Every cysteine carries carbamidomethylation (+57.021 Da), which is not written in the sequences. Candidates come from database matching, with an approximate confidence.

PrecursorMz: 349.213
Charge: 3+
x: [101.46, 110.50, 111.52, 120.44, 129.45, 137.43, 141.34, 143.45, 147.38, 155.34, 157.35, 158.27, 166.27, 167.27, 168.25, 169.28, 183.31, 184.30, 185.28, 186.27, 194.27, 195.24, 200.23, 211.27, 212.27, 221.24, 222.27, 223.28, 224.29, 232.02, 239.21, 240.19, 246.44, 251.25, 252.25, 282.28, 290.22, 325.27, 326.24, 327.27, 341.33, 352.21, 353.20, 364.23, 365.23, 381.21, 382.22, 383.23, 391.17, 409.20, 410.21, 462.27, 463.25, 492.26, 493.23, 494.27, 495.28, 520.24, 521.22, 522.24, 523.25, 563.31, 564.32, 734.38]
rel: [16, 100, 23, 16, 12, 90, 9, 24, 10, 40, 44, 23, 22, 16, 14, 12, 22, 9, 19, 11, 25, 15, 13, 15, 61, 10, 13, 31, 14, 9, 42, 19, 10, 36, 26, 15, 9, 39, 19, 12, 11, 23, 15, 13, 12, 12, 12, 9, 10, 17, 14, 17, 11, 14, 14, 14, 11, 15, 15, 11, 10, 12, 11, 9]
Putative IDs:
1. LAQGLTHLGK(+8) (prob. 99%)
Calculated mass: 1044.6171 Da
Species: Homo sapiens
Precursor neutral mass: 1044.617 Da
Residues the ladder does not order: L1-A2, Q3-L5
Ions assigned: 110.50 [imm(H)], 212.27 [y2], 157.35 [a2 or b3^2+], 155.34 [y1], 325.27 [y3], 194.27 [y2-H2O], 185.28 [b2], 462.27 [y4], 563.31 [y5]

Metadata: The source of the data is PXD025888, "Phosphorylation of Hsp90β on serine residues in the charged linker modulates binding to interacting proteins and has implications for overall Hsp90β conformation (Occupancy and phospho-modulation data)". This one is from Homo sapiens. Mass spectrometer: Orbitrap Fusion. Fragment masses are of low resolution, good to about 0.5 m/z.